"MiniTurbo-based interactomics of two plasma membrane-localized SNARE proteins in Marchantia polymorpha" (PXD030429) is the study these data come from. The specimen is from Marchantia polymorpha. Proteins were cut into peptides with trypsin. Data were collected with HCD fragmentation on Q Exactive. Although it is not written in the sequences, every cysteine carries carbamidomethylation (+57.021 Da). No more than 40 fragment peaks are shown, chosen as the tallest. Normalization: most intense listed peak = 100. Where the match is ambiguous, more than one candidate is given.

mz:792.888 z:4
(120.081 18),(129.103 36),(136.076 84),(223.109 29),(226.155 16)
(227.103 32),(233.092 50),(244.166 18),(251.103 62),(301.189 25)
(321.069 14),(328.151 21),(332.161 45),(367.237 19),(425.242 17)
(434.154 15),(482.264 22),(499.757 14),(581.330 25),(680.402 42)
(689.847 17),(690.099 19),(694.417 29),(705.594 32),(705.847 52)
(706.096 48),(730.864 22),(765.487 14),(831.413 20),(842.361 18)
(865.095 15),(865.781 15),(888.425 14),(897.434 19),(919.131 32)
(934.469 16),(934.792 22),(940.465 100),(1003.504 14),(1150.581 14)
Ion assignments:
* 244.17 = y2 +PK
* 301.19 = y3 +G
* 499.76 = y9²⁺
* 730.86 = y13²⁺
* 897.43 = y16²⁺ +AFD
* 831.41 = y22³⁺
* 865.10 = y23³⁺ +T
* 940.47 = y25³⁺ +PE
* 705.59 = y25⁴⁺
* 251.10 = b2 +YS
* 129.10 = y1-H2O
* 226.16 = y2-H2O
* 888.43 = y16-H2O²⁺
* 1003.50 = y18-NH3²⁺
* 233.09 = b2-H2O
* 332.16 = b3-H2O
* 223.11 = a2
* 227.10 = internal-PE
* 328.15 = internal-PET
* 367.24 = internal-VLGP
* 120.08 = imm F
* 136.08 = imm Y
* 705.85 = y25⁴⁺ 13C
* 706.10 = y25⁴⁺ 13C2
Candidates, best first:
1. YSVPETPKEDTKAFDFISDHM[+15.9949]SNVLGPK: good
Modified residues: oxidation on M21
Elemental formula: C141H214N34O47S
Monoisotopic mass: 3167.5121 Da
Explained intensity: 71%
Bonds covered: 9 of 27
Species: Marchantia polymorpha
Stretches of unproven order: Y1-S2, P4-E5, P7-K12, A13-D15, F16-D19, H20-L25, P27-K28